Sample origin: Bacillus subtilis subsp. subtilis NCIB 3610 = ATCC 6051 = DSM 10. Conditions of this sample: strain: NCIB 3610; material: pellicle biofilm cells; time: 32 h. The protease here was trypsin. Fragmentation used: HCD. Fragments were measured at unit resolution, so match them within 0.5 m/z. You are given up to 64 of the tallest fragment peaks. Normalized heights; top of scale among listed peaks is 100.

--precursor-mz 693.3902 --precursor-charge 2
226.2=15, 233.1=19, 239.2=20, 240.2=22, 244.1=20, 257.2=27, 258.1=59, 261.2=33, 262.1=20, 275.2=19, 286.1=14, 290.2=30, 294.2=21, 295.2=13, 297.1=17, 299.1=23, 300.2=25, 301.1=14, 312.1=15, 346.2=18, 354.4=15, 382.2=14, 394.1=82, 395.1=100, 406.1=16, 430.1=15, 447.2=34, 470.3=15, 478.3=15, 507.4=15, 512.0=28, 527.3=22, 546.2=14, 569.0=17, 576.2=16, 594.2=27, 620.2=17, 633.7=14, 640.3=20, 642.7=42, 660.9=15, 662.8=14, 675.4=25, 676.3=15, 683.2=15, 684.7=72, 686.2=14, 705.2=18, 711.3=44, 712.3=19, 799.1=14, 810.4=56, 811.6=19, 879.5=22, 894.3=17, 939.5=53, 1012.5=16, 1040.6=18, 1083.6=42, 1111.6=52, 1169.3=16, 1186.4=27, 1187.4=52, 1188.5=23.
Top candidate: RQLELAVETAQK
Match confidence: high
Modified residues: none
Formula: C59H104N18O20
Mass error: -1.1 ppm
Bond coverage: 7 of 11
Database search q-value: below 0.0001
Taxon: Bacillus subtilis
Neutral mass: 1384.766 Da
Peaks accounted for:
257.2 a2
258.1 y2-NH3
275.2 y2
346.2 y3
430.1 y8²⁺ or y4-NH3
447.2 y4
527.3 b4
576.2 y5
640.3 b5
675.4 y6
684.7 precursor-H2O²⁺
711.3 b6
712.3 b6+i
810.4 b7
811.6 b7+i
939.5 b8
1040.6 b9
1111.6 b10